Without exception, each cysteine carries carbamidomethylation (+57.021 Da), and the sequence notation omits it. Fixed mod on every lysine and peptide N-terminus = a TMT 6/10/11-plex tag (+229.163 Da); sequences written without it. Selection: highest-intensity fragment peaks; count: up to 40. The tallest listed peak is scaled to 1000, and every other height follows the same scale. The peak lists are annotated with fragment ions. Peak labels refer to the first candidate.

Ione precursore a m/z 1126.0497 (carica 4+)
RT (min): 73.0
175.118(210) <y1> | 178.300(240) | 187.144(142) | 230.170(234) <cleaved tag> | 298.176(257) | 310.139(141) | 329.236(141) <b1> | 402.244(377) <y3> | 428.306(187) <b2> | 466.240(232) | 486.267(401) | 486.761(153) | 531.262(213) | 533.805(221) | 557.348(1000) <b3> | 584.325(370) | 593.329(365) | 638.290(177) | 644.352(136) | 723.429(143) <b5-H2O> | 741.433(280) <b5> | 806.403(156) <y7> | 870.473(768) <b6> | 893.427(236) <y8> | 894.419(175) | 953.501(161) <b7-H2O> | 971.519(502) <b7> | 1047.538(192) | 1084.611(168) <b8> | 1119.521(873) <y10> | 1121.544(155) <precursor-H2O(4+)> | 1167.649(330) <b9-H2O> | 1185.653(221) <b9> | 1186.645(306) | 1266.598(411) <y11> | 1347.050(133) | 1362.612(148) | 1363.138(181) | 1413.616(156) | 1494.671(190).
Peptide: VVEPSETLTIVSETPTEVHPEPSPSTM[Oxidation]DFPESSTTDVQR (prob. 90%)
Explained intensity: 59%
Cleavages seen: 14 of 38
Observed mass: 4500.170 Da
Order not shown by the fragments: P4-S5, I10-D28, P30-E31, S33-D36, V37-Q38

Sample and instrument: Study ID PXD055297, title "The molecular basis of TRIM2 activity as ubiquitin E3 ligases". Species listed for the study: Homo sapiens and Mus musculus. Conditions of this sample: method: TMT isobaric labelling, high pH reversed-phase fractionation, nanoLC-MS/MS DDA; fraction: fraction 7. Proteins were proteolysed with trypsin. Frag. method: HCD.